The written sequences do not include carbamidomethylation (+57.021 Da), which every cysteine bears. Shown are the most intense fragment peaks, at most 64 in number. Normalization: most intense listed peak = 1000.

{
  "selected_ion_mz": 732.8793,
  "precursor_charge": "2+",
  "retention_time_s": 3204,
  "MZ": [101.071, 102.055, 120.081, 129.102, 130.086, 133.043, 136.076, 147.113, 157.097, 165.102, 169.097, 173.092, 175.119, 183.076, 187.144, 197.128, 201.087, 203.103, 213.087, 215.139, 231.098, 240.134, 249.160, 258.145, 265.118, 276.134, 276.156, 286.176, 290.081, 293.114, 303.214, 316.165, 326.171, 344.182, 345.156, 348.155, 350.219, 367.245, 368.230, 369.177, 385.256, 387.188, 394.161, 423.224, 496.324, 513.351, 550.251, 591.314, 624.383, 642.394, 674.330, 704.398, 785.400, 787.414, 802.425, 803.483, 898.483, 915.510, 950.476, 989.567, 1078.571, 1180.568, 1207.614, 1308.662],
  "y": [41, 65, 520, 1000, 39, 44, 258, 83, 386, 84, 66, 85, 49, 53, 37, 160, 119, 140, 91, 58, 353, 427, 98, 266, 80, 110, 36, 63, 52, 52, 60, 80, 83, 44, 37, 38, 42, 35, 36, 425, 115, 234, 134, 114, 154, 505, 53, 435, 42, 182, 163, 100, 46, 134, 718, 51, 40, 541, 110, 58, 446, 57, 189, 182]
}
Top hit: (carb)-ITEYLCEPLRK
Confidence in the match: 0.99
Chemical formula: C64H105N17O20S
Calculated monoisotopic mass: 1463.7443 Da
Precursor error: -0.1 ppm
Explained intensity: 69%
Cleavages seen: 9 of 10
Neutral mass: 1463.744 Da
Order taken from the database: P8-L9
Peaks accounted for: 102.06 -> imm(E); 129.10 -> a(1); 130.09 -> y(1)-NH3; 133.04 -> imm(C(cam)); 136.08 -> imm(Y); 147.11 -> y(1); 157.10 -> b(1); 203.10 -> int TE-CO; 213.09 -> int TE-H2O; 231.10 -> int TE; 240.13 -> b(2)-H2O; 258.15 -> b(2); 265.12 -> int EY-CO; 290.08 -> int CE; 293.11 -> int EY; 303.21 -> y(2); 367.25 -> int PLR; 369.18 -> b(3)-H2O; 387.19 -> b(3); 394.16 -> int TEY; 496.32 -> y(4)-NH3; 513.35 -> y(4); 550.25 -> b(4); 624.38 -> y(5)-H2O; 642.39 -> y(5); 785.40 -> y(6)-NH3; 802.43 -> y(6); 898.48 -> y(7)-NH3; 915.51 -> y(7); 1078.57 -> y(8); 1207.61 -> y(9); 1308.66 -> y(10)

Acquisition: The sample was sourced from Homo sapiens. The sample: clinical group: histologically normal; time: adult; material: CD4+ T cells; extract: basic reversed-phase peptide fractionation; method: basic reversed-phase fractionation, LTQ Orbitrap Velos; fraction: 20. The protease used was trypsin. Fragmentation technique: HCD.